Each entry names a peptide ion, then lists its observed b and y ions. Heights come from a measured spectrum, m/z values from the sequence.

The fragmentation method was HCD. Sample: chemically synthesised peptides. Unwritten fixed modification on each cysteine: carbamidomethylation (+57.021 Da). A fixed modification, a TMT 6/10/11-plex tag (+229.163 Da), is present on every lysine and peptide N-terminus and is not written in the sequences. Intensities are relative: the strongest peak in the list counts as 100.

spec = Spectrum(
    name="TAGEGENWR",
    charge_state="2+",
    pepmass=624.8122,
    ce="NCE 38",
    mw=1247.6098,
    mz=[175.119, 331.218, 361.198, 402.255, 459.276, 475.241, 588.319, 604.284, 645.341, 661.305, 774.383, 790.348, 847.369, 888.426, 918.406, 1074.505],
    intensity=[100, 51, 23, 31, 17, 55, 59, 8, 31, 58, 60, 6, 26, 73, 44, 17],
    label=["y1", "b1", "y2", "b2", "b3", "y3", "b4", "y4", "b5", "y5", "b6", "y6", "y7", "b7", "y8", "b8"]
)

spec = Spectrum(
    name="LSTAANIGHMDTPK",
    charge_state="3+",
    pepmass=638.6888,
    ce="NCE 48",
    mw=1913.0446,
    mz=[237.168, 343.254, 345.205, 376.276, 430.286, 473.328, 531.334, 574.376, 602.371, 673.408, 689.403, 787.451, 820.444, 900.535, 957.557],
    intensity=[2, 46, 2, 69, 36, 100, 55, 44, 87, 64, 9, 66, 6, 7, 9],
    label=["y2^2", "b1", "y4^2", "y1", "b2", "y2", "b3", "y3", "b4", "b5", "y4", "b6", "y5", "b7", "b8"]
)

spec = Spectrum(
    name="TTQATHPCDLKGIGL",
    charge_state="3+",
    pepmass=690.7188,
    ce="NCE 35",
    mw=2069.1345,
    mz=[189.123, 331.218, 415.289, 432.266, 435.238, 483.764, 552.818, 560.324, 563.779, 601.344, 621.293, 631.361, 669.874, 677.835, 716.487, 732.409, 755.916, 829.571, 856.464, 869.468, 870.469, 944.598, 1104.628, 1201.681, 1241.578, 1338.740],
    intensity=[3, 5, 2, 6, 15, 1, 3, 21, 4, 41, 17, 43, 6, 4, 19, 100, 1, 20, 1, 50, 14, 20, 20, 71, 2, 2],
    label=["y2", "b1", "y6^2", "b2", "b6^2", "b7^2", "y8^2", "b3", "b8^2", "y9^2", "b9^2", "b4", "y10^2", "b10^2", "y5", "b5", "y12^2", "y6", "b11^2", "b6", "y14^2", "y7", "y8", "y9", "b9", "y10"]
)

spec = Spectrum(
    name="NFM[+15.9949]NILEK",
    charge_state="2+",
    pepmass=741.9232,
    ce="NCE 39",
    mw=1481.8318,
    mz=[344.213, 376.276, 491.282, 505.318, 618.402, 638.317, 731.486, 752.360, 845.529, 865.444, 978.528, 1107.571],
    intensity=[100, 82, 49, 50, 54, 4, 16, 10, 20, 5, 2, 3],
    label=["b1", "y1", "b2", "y2", "y3", "b3", "y4", "b4", "y5", "b5", "b6", "b7"]
)

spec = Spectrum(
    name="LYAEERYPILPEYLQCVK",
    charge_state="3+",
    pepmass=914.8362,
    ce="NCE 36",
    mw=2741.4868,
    mz=[343.254, 376.276, 382.220, 438.762, 475.344, 496.274, 506.318, 520.294, 577.355, 577.806, 626.332, 633.342, 635.375, 682.874, 689.884, 706.397, 739.416, 746.426, 763.433, 787.943, 794.952, 835.440, 852.464, 876.517, 933.996, 954.534, 990.538, 991.541, 1019.056, 1039.581, 1054.567, 1083.577, 1119.095, 1134.582, 1154.604, 1168.623, 1184.116, 1200.627, 1265.676, 1364.741, 1378.760, 1477.825, 1491.844, 1588.897, 1703.921, 1751.960, 1866.984, 1980.068],
    intensity=[58, 100, 2, 1, 45, 44, 27, 3, 20, 12, 15, 16, 80, 48, 5, 39, 62, 22, 64, 8, 1, 19, 65, 38, 44, 18, 26, 23, 33, 34, 26, 6, 12, 16, 8, 13, 6, 33, 82, 13, 14, 26, 2, 11, 6, 5, 3, 1],
    label=["b1", "y1", "y4^2", "y5^2", "y2", "b6^2", "b2", "y6^2", "b3", "b7^2", "b8^2", "y8^2", "y3", "b9^2", "y9^2", "b4", "b10^2", "y10^2", "y4", "b11^2", "y11^2", "b5", "b12^2", "y5", "b13^2", "y13^2", "b14^2", "b6", "y14^2", "y6", "b15^2", "y15^2", "y16^2", "b16^2", "b7", "y7", "b17^2", "y17^2", "y8", "b9", "y9", "b10", "y10", "y11", "b12", "y12", "b13", "b14"]
)

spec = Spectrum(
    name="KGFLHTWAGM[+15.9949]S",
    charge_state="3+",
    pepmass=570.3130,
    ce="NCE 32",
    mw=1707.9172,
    mz=[106.050, 253.085, 294.218, 310.107, 381.144, 396.263, 452.805, 521.334, 567.223, 571.858, 587.428, 664.898, 700.416, 728.927, 791.518, 904.602, 1041.661],
    intensity=[4, 21, 3, 9, 5, 11, 32, 78, 2, 100, 2, 18, 15, 16, 4, 6, 2],
    label=["y1", "y2", "b1^2", "y3", "y4", "b3^2", "b4^2", "b5^2", "y5", "b6^2", "b1", "b7^2", "b8^2", "b9^2", "b3", "b4", "b5"]
)

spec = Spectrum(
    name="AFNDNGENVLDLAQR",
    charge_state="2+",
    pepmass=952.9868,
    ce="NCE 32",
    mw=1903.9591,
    mz=[175.119, 301.207, 374.215, 448.276, 487.299, 562.319, 602.326, 677.346, 791.389, 928.521, 977.453, 1091.495, 1114.585, 1190.564, 1228.628, 1303.648, 1418.675, 1457.698, 1604.766],
    intensity=[23, 31, 8, 15, 100, 8, 31, 62, 8, 15, 15, 15, 8, 15, 38, 15, 46, 15, 15],
    label=["y1", "b1", "y3", "b2", "y4", "b3", "y5", "b4", "b5", "y8", "b7", "b8", "y10", "b9", "y11", "b10", "b11", "y13", "y14"]
)

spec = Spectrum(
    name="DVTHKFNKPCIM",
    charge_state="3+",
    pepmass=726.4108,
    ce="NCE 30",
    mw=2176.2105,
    mz=[150.058, 345.197, 444.266, 520.226, 520.319, 545.313, 593.853, 650.874, 682.372, 748.430, 816.960, 829.503, 867.483, 877.484, 917.018, 991.527, 1138.595],
    intensity=[6, 100, 22, 39, 71, 30, 28, 42, 28, 36, 18, 37, 34, 21, 15, 17, 22],
    label=["y1", "b1", "b2", "y4", "b5^2", "b3", "b6^2", "b7^2", "b4", "y8^2", "y9^2", "b8^2", "y10^2", "y5", "y11^2", "y6", "y7"]
)

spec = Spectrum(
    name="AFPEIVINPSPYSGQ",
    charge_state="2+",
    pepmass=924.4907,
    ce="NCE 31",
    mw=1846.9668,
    mz=[147.076, 291.130, 301.207, 448.276, 551.246, 638.278, 674.371, 735.331, 787.455, 849.374, 886.524, 999.608, 1113.651, 1297.735],
    intensity=[36, 16, 15, 38, 100, 9, 31, 44, 59, 19, 82, 86, 76, 29],
    label=["y1", "y3", "b1", "b2", "y5", "y6", "b4", "y7", "b5", "y8", "b6", "b7", "b8", "b10"]
)